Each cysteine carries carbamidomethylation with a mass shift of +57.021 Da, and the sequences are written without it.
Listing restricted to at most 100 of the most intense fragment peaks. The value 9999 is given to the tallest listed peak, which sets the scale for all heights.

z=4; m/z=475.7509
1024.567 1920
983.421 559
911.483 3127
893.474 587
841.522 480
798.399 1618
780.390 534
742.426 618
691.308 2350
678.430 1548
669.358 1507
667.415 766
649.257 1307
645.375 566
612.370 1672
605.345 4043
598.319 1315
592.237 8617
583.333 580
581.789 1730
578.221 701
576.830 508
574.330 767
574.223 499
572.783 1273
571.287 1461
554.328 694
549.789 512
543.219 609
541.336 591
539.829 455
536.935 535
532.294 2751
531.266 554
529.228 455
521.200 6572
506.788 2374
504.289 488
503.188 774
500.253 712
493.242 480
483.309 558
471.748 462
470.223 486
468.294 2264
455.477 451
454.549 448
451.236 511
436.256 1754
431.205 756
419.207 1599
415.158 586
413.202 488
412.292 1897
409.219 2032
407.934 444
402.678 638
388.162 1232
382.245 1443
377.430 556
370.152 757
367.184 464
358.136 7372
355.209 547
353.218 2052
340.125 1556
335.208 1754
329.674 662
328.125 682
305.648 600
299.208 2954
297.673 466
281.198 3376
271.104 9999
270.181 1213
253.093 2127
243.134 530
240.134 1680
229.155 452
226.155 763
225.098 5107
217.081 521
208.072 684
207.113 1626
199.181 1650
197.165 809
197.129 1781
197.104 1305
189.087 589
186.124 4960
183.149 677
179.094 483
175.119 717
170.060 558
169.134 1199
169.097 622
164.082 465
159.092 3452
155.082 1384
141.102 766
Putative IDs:
  GKLLEAKGPVTDVAYSHD | 99%
Calculated mass: 1898.9738 Da; Precursor error: +0.4 ppm; Explained intensity: 52%; Bonds covered: 10 of 17; Organism: Mus musculus; Residues the ladder does not order: G1-K2, K7-D12, H17-D18
Fragment annotation: 271.104 y2; 358.136 y3; 521.200 y4; 592.237 y5; 691.308 y6; 186.124 b2; 299.208 b3; 412.292 b4; 541.336 b5; 612.370 b6; 605.345 b12 2+; 253.093 y2-H2O; 340.125 y3-H2O; 503.188 y4-H2O; 574.223 y5-H2O; 169.097 b2-NH3; 281.198 b3-H2O; 141.102 b3-H2O 2+; 155.082 int GP; 169.134 int PV-CO; 189.087 int TD-CO; 197.104 int SH-CO; 197.129 int PV; 217.081 int TD; 225.098 int SH; 243.134 int LE; 370.152 int YSH-H2O; 382.245 int KGPV; 388.162 int YSH; 413.202 int PVTD

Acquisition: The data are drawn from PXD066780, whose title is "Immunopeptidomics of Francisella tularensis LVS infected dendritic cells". The spectra come from peptides that were not subjected to protease digestion. Data acquired on Q Exactive.